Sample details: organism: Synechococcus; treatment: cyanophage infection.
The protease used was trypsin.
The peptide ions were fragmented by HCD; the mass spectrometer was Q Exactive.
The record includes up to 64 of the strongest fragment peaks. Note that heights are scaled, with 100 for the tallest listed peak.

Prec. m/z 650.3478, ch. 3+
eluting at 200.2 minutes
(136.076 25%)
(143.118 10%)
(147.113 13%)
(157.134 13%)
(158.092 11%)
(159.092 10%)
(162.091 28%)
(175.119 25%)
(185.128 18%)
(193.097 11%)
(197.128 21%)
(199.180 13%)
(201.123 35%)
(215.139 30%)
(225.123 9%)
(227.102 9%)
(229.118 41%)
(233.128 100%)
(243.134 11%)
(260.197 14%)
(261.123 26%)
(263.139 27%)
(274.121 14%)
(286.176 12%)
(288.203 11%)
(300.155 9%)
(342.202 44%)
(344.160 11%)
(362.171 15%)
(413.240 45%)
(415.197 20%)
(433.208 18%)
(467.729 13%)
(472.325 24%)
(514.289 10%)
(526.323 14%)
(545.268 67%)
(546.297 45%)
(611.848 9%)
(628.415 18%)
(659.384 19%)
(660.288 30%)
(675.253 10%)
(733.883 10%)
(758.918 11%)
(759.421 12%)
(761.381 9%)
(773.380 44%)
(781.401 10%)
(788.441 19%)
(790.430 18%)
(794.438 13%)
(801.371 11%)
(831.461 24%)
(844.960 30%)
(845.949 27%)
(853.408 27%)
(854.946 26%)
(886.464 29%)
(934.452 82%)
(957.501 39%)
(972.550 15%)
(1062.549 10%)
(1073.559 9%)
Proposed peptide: [Delta:H(2)C(2)]-AYTALLDLKPGDEFEIK
P(correct): 0.85
Alternatives: something else, 0.15
PTMs: an acetaldehyde adduct on the N-terminus; Matched intensity: 39%; Observed mass: 1948.022 Da; Order not fixed by the main ion series: A1-Y2, L6-L8, P10-E15
Annotation: {"147.113": "y1+", "260.197": "y2+", "934.452": "y8+", "467.729": "y8++", "1062.549": "y9+", "758.918": "y13++", "794.438": "y14++", "844.960": "y15++", "261.123": "b2+", "362.171": "b3+", "433.208": "b4+", "546.297": "b5+", "344.160": "b3-H2O+", "415.197": "b4-H2O+", "233.128": "a2+", "286.176": "int TAL", "342.202": "int LLD", "413.240": "int ALLD", "136.076": "Imm-Y", "759.421": "y13++ M+1"}